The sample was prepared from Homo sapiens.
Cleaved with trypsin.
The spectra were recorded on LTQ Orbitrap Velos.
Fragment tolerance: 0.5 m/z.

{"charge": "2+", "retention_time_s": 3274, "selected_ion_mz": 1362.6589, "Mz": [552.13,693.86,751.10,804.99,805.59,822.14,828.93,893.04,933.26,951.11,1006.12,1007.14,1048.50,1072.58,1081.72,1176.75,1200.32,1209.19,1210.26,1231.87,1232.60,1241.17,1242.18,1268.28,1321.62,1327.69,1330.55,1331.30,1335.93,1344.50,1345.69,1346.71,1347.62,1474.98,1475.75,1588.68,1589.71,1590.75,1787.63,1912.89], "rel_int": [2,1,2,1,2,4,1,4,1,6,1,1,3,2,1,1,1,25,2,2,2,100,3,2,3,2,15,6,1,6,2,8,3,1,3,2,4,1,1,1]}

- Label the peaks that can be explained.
  y11 = 951.11; y12 +P = 1048.50; y17 = 1589.71; b7 = 822.14; b8 +A = 893.04; b25++ = 1241.17; y16-NH3 = 1475.75; y17 isotope = 1590.75

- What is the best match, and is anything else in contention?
  (+42.01)-M(+15.99)EFDLGAALEPTSQKPGVGAGHGGDPK [0.99]

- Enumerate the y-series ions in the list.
  y11, y12 and y17.

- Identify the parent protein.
  Immortalization up-regulated protein (IMUP, Q9GZP8), residues 1 to 27.